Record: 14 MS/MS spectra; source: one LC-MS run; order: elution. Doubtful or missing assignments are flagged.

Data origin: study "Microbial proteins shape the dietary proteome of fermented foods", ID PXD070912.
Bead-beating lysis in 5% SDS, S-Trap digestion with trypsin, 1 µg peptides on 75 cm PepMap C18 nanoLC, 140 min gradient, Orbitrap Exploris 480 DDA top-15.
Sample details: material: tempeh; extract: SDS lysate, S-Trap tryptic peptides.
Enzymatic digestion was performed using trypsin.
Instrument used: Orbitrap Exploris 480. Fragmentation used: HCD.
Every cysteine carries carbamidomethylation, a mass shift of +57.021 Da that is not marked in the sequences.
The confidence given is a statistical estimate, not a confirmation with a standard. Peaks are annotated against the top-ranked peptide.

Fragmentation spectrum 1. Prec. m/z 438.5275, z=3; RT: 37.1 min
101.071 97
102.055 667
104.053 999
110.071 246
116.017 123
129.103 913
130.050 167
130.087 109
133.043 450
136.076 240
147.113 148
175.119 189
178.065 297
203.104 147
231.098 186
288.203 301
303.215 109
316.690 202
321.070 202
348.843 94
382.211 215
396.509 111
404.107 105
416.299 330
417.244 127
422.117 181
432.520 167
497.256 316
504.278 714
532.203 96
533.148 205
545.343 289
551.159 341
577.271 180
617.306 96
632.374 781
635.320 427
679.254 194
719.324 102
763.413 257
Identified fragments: no assignments
First choice: no reliable match

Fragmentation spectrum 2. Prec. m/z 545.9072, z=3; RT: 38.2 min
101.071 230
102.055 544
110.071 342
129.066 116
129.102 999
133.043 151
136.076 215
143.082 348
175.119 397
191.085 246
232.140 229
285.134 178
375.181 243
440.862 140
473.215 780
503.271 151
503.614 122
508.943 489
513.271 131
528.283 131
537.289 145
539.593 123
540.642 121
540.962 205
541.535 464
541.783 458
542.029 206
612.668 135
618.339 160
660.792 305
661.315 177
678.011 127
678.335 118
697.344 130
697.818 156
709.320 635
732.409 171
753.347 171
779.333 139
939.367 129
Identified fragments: 175.119 -> y1; 779.333 -> y6; 939.367 -> y7; 375.181 -> b3; 697.344 -> b6; 101.071 -> imm(Q); 102.055 -> imm(E); 133.043 -> imm(C(cam))
First choice: RSMPPQCSCEDIR
Probability correct: 75%
Close rivals: anything else - 25%

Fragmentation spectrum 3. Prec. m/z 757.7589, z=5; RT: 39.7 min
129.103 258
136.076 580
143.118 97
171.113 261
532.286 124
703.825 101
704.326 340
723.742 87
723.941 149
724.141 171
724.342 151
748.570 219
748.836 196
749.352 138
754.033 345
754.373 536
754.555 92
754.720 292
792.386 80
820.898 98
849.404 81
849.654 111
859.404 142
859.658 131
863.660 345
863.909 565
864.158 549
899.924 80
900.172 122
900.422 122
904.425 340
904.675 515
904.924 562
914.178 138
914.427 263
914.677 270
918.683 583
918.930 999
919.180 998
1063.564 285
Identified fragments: 1063.564 -> y11; 532.286 -> y11(2+); 792.386 -> y22(3+); 723.742 -> y33(5+); 171.113 -> b2; 129.103 -> y1-H2O; 143.118 -> a2; 136.076 -> imm(Y); 723.941 -> y33(5+) isotope; 724.141 -> y33(5+) 2nd isotope; 724.342 -> y33(5+) 3rd isotope
First choice: LGYGDDTTEKTQTN[Deamidated]HKEENTSNEKPSTITSATSAK
Probability correct: 15%
Close rivals: LGYGDDTTEKTQTNHKEENTSN[Deamidated]EKPSTITSATSAK - 15%; LGYGDDTTEKTQTNHKEEN[Deamidated]TSNEKPSTITSATSAK - 15%; LGYGDDTTEKTQTNHKEENTSNEKPSTITSATSAK at M+1 - 5%; anything else - 50%

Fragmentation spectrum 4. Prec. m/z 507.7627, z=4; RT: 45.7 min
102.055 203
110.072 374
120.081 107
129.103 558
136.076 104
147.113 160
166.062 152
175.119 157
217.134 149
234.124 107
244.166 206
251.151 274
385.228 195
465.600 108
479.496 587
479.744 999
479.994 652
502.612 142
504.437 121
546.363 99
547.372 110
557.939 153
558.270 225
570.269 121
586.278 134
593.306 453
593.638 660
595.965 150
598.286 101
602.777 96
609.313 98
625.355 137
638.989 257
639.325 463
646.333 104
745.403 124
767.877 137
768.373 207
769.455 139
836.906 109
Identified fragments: 147.113 -> y1; 244.166 -> y2; 593.306 -> y15(3+); 638.989 -> y16(3+); 479.496 -> y16(4+); 251.151 -> b2; 129.103 -> y1-H2O; 102.055 -> imm(E); 110.072 -> imm(H); 120.081 -> imm(F); 136.076 -> imm(Y); 479.744 -> y16(4+) isotope; 479.994 -> y16(4+) 2nd isotope; 593.638 -> y15(3+) isotope; 639.325 -> y16(3+) isotope
First choice: LHENIARPSRADFYNPK
Probability correct: 30%
Close rivals: anything else - 70%

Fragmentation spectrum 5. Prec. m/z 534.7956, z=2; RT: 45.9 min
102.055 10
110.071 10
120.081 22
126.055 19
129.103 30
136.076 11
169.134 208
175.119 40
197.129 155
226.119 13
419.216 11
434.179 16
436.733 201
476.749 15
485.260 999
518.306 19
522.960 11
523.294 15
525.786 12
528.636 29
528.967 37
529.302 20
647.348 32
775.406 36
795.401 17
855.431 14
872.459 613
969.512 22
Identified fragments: 175.119 -> y1; 518.306 -> y4; 647.348 -> y5; 775.406 -> y6; 872.459 -> y7; 436.733 -> y7(2+); 969.512 -> y8; 485.260 -> y8(2+); 197.129 -> b2; 855.431 -> y7-NH3; 476.749 -> y8-NH3(2+); 169.134 -> a2; 525.786 -> p-H2O(2+); 226.119 -> internal-PQ; 102.055 -> imm(E)
First choice: VPPQESQKR
Probability correct: 99%
Close rivals: n/a
Theoretical neutral mass: 1067.5724 Da
Share of listed intensity explained: 91%
Bond coverage: 6 of 8
Specificity: one end was not made by the enzyme

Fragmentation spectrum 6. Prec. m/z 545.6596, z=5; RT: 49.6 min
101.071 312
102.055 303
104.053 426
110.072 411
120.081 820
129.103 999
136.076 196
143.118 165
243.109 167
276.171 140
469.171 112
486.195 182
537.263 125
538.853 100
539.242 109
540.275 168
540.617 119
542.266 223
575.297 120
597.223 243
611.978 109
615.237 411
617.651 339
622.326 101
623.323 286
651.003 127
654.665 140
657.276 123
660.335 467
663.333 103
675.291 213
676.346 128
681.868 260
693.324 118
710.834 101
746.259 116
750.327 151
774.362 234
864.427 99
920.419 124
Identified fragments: 243.109 -> y2; 486.195 -> y4; 615.237 -> y5; 750.327 -> y13(2+); 276.171 -> b2; 617.651 -> b16(3+); 660.335 -> b17(3+); 469.171 -> y4-NH3; 597.223 -> y5-H2O; 101.071 -> imm(Q); 102.055 -> imm(E); 104.053 -> imm(M); 110.072 -> imm(H); 120.081 -> imm(F)
First choice: FKVEVHKN[Deamidated]NQGGFHLNQMEQDHS
Probability correct: 25%
Close rivals: FKVEVHKNN[Deamidated]QGGFHLNQMEQDHS - 25%; FKVEVHKNNQGGFHLNQMEQDHS at M+1 - 20%; FKVEVHKNNQ[Deamidated]GGFHLNQMEQDHS - 10%; anything else - 20%

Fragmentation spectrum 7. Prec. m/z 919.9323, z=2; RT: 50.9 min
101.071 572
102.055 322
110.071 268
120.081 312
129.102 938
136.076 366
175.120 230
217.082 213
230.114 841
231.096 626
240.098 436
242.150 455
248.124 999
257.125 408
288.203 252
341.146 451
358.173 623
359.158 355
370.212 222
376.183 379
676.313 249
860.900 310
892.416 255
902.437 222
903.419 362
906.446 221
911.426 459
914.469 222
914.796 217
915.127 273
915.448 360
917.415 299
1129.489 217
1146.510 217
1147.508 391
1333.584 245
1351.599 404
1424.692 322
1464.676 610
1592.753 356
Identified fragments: 248.124 -> y2; 376.183 -> y3; 217.082 -> b2; 1146.510 -> b11; 230.114 -> y2-H2O; 231.096 -> y2-NH3; 358.173 -> y3-H2O; 359.158 -> y3-NH3; 1129.489 -> b11-NH3; 1333.584 -> b13-NH3; 102.055 -> a1; 911.426 -> p-NH3(2+); 101.071 -> imm(Q); 120.081 -> imm(F)
First choice: ESAQSGKDNTQGFLQQT
Probability correct: 85%
Close rivals: anything else - 15%
Theoretical neutral mass: 1837.8442 Da
Share of listed intensity explained: 41%
Bond coverage: 4 of 16
Specificity: one end was not made by the enzyme

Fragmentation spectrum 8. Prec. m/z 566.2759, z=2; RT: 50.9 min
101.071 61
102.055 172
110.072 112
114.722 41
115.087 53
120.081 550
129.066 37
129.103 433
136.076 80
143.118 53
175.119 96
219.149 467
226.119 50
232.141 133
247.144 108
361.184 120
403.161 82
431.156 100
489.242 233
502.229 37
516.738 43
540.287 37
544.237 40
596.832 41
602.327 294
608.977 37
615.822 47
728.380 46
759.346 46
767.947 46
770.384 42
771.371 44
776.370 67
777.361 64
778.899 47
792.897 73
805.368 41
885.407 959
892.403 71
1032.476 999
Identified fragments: 175.119 -> y1; 232.141 -> y2; 361.184 -> y3; 489.242 -> y4; 602.327 -> y5; 770.384 -> y7; 885.407 -> y8; 1032.476 -> y9; 516.738 -> y9(2+); 247.144 -> b2; 771.371 -> b7; 219.149 -> a2; 431.156 -> internal-FDGE[Dehydrated]; 101.071 -> imm(Q); 102.055 -> imm(E); 120.081 -> imm(F)
First choice: VFDGE[Dehydrated]LQEGR
Probability correct: 75%
Close rivals: VFD[Dehydrated]GELQEGR - 10%

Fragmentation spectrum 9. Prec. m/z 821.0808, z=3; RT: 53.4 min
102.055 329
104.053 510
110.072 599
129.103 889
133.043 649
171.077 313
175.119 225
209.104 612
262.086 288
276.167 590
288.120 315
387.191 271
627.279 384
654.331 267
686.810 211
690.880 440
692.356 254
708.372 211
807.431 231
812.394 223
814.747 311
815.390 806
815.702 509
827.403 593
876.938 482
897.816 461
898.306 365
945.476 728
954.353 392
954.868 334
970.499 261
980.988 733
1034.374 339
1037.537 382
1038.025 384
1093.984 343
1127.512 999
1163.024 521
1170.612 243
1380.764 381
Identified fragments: 175.119 -> y1; 827.403 -> y16(2+); 876.938 -> y17(2+); 945.476 -> y18(2+); 980.988 -> y19(2+); 1037.537 -> y20(2+); 288.120 -> b3; 387.191 -> b4; 708.372 -> b7; 807.431 -> b8; 814.747 -> p-H2O(3+); 102.055 -> imm(E); 110.072 -> imm(H)
First choice: TGEVIAHVAEGHSEDVDRAVAAAR at M+1
Probability correct: 90%
Close rivals: n/a
Theoretical neutral mass: 2459.2153 Da
Share of listed intensity explained: 31%
Bond coverage: 7 of 23

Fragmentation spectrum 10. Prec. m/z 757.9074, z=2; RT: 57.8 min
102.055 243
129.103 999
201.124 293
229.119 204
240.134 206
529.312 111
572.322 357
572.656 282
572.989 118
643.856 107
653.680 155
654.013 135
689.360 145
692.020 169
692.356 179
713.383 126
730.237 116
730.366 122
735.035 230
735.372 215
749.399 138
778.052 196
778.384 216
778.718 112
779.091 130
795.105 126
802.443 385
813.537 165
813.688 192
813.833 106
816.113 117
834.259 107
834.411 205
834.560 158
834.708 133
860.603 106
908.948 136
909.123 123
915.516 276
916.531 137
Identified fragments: 689.360 -> y6; 802.443 -> y7; 643.856 -> y11(2+); 229.119 -> b2; 713.383 -> b6; 201.124 -> a2; 749.399 -> p-NH3(2+); 102.055 -> imm(E)
First choice: VEENKILQISGER
Probability correct: 70%
Close rivals: anything else - 30%

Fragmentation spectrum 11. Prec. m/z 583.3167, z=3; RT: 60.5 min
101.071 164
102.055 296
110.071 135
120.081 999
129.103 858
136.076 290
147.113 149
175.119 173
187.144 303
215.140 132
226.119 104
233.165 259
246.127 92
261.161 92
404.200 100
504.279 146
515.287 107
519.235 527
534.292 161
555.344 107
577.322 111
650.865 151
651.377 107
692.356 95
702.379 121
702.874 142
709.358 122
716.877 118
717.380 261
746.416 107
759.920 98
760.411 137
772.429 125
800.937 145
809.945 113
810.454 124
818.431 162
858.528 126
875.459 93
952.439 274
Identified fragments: 175.119 -> y1; 504.279 -> y4; 746.416 -> y6; 875.459 -> y7; 650.865 -> y11(2+); 772.429 -> y13(2+); 515.287 -> y13(3+); 800.937 -> y14(2+); 534.292 -> y14(3+); 101.071 -> imm(Q); 102.055 -> imm(E); 120.081 -> imm(F)
First choice: FGN[Deamidated]KLAQIENKLSER
Probability correct: 95%
Close rivals: n/a
Theoretical neutral mass: 1746.9264 Da
Share of listed intensity explained: 34%
Bond coverage: 7 of 14

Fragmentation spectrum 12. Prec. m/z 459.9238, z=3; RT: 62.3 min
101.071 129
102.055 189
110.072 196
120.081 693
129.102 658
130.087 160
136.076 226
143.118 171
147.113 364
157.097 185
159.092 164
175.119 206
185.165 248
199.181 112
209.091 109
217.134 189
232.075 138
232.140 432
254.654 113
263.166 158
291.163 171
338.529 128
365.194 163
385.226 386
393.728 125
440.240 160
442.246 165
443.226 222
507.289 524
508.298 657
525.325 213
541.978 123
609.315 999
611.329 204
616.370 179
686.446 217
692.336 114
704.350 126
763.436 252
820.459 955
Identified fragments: 147.113 -> y1; 507.289 -> y4; 129.102 -> y1-H2O; 130.087 -> y1-NH3; 217.134 -> a2
First choice: IMLNDGVKMTKK
Probability correct: 25%
Close rivals: anything else - 75%

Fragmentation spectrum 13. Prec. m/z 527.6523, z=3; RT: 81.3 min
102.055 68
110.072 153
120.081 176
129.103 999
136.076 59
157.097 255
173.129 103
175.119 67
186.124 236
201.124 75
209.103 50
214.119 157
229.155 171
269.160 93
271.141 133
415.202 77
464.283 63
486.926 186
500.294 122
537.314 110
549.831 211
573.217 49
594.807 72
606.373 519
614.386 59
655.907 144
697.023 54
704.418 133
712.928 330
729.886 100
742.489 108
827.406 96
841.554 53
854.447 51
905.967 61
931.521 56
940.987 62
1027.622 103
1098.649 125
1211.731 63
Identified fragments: 614.386 -> y6; 655.907 -> y13(2+); 712.928 -> y14(2+); 157.097 -> b2; 271.141 -> b3; 704.418 -> y14-NH3(2+); 129.103 -> a2
First choice: GVNKLADLVGVTLGPK
Probability correct: 30%
Close rivals: anything else - 70%

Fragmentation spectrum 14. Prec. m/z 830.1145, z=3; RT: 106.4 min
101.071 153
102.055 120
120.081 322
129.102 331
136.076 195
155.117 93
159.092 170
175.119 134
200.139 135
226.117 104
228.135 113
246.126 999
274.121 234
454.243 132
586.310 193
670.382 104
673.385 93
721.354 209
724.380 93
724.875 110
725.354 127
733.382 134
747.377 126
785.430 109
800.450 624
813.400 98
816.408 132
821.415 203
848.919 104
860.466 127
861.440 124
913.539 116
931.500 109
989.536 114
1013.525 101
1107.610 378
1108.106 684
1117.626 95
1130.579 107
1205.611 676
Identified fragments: 800.450 -> y7; 913.539 -> y8; 1107.610 -> y20(2+); 274.121 -> b2; 129.102 -> y1-H2O; 813.400 -> b7-NH3; 246.126 -> a2; 101.071 -> imm(Q); 102.055 -> imm(E); 120.081 -> imm(F); 1108.106 -> y20(2+) isotope
First choice: CIPFAQLLDSSQTLLPADELKK at M+1
Probability correct: 60%
Close rivals: anything else - 40%